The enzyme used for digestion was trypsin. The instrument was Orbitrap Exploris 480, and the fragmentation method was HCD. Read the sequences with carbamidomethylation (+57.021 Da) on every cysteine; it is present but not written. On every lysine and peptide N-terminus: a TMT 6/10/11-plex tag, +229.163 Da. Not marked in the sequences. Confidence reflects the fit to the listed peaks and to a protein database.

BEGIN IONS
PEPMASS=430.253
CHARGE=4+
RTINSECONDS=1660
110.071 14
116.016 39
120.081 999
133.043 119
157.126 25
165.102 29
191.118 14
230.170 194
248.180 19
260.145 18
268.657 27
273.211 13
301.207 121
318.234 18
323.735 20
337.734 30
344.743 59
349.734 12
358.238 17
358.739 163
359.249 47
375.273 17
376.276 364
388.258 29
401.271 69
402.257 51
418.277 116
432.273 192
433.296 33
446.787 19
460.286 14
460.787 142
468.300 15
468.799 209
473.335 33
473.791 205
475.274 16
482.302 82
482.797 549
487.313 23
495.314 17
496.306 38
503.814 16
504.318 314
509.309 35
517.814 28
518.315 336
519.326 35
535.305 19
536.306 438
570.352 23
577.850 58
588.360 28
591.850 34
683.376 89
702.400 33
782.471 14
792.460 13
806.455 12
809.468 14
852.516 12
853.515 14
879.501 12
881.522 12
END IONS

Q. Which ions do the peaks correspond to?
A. 376.276 y1 +K, 536.306 y2 +C, 268.657 y2++, 683.376 y3 +F, 358.739 b2++ +EK, 432.273 b3++ +F, 482.797 b4++ +T, 518.315 b5++ +A, 591.850 b6++ +F, 359.249 y1-NH3, 260.145 y2-NH3++, 349.734 b2-H2O++, 473.791 b4-H2O++, 509.309 b5-H2O++, 120.081 F immonium, 133.043 C(cam) immonium, 230.170 intact tag

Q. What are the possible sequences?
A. EKFTAFCK, 0.99